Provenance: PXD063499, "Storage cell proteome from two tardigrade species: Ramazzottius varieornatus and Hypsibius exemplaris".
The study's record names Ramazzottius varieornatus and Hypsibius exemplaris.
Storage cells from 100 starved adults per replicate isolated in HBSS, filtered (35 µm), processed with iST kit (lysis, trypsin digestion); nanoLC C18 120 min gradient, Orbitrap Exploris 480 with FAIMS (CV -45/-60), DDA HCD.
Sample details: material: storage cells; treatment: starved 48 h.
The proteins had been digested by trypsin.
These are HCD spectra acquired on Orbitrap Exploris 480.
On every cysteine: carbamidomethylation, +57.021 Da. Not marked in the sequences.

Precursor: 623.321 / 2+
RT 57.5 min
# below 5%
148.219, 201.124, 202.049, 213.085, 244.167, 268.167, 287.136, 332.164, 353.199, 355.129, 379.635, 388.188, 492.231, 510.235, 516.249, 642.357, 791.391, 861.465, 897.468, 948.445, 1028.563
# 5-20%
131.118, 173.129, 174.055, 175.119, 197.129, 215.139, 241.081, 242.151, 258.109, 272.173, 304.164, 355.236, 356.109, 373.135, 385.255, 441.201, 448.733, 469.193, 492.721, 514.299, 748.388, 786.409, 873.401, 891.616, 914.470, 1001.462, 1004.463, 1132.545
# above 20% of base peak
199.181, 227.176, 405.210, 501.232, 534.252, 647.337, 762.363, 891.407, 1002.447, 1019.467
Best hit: LLQEDLETER (0.99)
Elemental formula: C52H88N14O21; Matched intensity: 75%; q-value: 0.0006; Observed mass: 1244.627 Da; Order not fixed by the main ion series: none
Fragment matches: y1 175.119, a2 199.181, b2 227.176, internal LQ 242.151, internal QE 258.109, y2-NH3 287.136, y2 304.164, b3 355.236, internal QED 373.135, y3 405.210, y8-H2O²⁺ 501.232, y8²⁺ 510.235, y4 534.252, y5 647.337, y6 762.363, y7-H2O 873.401, y7 891.407, y8-H2O 1001.462, y8-NH3 1002.447, y8 1019.467, y9 1132.545